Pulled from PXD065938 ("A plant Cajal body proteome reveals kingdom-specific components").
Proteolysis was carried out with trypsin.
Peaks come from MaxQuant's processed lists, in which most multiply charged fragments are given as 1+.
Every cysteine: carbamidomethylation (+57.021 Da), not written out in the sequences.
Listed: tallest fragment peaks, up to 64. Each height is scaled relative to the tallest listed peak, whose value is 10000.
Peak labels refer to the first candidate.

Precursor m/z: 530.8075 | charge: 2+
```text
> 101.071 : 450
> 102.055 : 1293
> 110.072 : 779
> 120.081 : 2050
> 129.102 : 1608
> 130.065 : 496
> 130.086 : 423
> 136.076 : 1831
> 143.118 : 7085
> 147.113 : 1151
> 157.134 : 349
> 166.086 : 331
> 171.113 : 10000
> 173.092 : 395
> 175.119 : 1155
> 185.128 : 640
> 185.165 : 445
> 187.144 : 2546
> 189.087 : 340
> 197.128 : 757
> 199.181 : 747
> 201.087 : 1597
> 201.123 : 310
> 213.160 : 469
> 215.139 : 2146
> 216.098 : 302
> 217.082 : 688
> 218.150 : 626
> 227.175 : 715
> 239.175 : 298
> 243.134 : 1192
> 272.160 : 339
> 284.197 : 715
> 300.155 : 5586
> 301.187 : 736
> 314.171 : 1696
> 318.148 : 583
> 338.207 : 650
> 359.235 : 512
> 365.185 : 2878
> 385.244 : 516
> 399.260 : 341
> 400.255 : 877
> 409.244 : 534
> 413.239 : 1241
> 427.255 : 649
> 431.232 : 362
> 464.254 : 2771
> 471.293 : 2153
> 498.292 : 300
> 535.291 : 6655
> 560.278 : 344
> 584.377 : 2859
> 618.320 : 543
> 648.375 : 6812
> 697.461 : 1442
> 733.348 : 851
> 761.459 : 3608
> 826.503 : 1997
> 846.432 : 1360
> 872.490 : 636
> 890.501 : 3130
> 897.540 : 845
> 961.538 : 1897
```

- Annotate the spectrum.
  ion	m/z
immonium E	102.055
y1-H2O	129.102
y1-NH3	130.086
a2	143.118
y1	147.113
int. LA-CO	157.134
b2	171.113
int. AE-CO	173.092
int. LA	185.128
int. LL-CO	199.181
int. AE	201.087
y2-NH3	201.123
int. EL-CO	215.139
y2	218.150
int. LL	227.175
int. EL	243.134
a3	272.160
int. LAV	284.197
b3	300.155
y3-CH4SO	301.187
int. AEL	314.171
int. AVM(ox)	318.148
y3	365.185
a4	385.244
y4-CH4SO	400.255
b4	413.239
int. AELL	427.255
int. LAVM(ox)	431.232
y4	464.254
y5-CH4SO	471.293
y5	535.291
y6-CH4SO	584.377
y6	648.375
y7-CH4SO	697.461
y7	761.459
y8-CH4SO	826.503
y8-H2O	872.490
y8	890.501
y9-CH4SO	897.540
y9	961.538

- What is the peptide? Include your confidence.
  #1 VAELLAVM(ox)AK - 99%

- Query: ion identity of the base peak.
  Ion b2 is the peak at m/z 171.113: the first 2 residues (VA), charge 1+.

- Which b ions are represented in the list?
  b2, b3 and b4.

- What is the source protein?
  Protein TIC 62, chloroplastic isoform X1 (LOC104249458, A0A1U7YQE6, Nicotiana sylvestris), residues 293 to 302 (shared; other genes: 1).